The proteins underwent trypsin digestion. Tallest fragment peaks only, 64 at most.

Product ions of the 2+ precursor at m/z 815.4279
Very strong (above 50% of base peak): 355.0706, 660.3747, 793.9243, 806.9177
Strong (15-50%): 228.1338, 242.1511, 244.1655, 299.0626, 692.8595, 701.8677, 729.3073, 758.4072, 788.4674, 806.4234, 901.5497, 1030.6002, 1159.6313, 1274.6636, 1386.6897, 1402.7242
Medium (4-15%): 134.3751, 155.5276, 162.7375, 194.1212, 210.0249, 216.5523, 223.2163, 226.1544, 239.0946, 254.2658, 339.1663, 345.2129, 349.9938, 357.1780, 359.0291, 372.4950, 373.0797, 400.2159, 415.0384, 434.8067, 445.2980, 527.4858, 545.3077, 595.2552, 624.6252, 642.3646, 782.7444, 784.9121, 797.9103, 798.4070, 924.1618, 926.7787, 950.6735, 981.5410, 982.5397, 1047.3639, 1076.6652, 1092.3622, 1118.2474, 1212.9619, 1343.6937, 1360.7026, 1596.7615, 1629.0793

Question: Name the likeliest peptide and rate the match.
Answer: [Carbamyl]-AIQDEEIKPFATPK
Confidence in the match: very likely, 85%
Runners-up: another sequence or form (long shot, 15%)

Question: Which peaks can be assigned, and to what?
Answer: y2+ 244.17 | y3+ 345.21 | y6+ 660.37 | y7+ 788.47 | y8+ 901.55 | y9+ 1030.60 | y10+ 1159.63 | y11+ 1274.66 | y12+ 1402.72 | y12++ 701.87 | y13++ 758.41 | b2+ 228.13 | b6+ 729.31 | b12+ 1386.69 | y2-H2O+ 226.15 | y5-H2O+ 545.31 | y6-H2O+ 642.36 | y12-H2O++ 692.86 | b3-NH3+ 339.17 | p-H2O++ 806.42 | p-NH3++ 806.92 | internal IQ 242.15 | internal IQD 357.18

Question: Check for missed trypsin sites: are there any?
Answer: Missed cleavages: none.

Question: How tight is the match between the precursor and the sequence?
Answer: m/z (calc) = 815.4278; error = +0.2 ppm.

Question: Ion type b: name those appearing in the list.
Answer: b2, b6 and b12.